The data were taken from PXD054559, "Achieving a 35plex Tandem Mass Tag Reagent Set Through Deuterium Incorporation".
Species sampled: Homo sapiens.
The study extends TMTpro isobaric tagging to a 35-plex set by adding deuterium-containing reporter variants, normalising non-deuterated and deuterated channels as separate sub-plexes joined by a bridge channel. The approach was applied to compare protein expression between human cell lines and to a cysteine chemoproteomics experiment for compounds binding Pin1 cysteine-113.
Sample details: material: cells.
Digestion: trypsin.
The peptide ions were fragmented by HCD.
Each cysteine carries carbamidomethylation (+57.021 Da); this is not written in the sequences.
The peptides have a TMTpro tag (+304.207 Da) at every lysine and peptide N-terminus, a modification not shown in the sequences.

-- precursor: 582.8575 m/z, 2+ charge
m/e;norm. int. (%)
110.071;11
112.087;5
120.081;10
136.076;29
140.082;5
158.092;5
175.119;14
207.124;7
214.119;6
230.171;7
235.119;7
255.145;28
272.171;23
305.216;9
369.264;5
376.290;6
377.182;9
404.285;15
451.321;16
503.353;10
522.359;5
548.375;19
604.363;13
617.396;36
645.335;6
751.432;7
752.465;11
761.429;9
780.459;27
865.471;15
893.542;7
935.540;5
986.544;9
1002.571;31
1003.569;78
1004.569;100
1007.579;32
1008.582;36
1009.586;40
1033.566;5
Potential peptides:
#1 VVNYLPR [firm]
Error: +1.5 ppm; Bond coverage: 6 of 6; Source protein: Lipopolysaccharide-responsive and beige-like anchor protein (LRBA, P50851); Residues: 2176-2182; Organism: Homo sapiens; Precursor neutral mass: 1163.700 Da; Order taken from the database: none
Peak annotations:
R-NH3 immonium	112.09
Y immonium	136.08
y1-NH3	158.09
y1	175.12
y2-NH3	255.15
y2	272.17
whole tag	305.22
a1	376.29
int VNY	377.18
b1	404.29
b2	503.35
b3	617.40
y5-NH3	645.34
a4	752.47
y6	761.43
b4	780.46
b5	893.54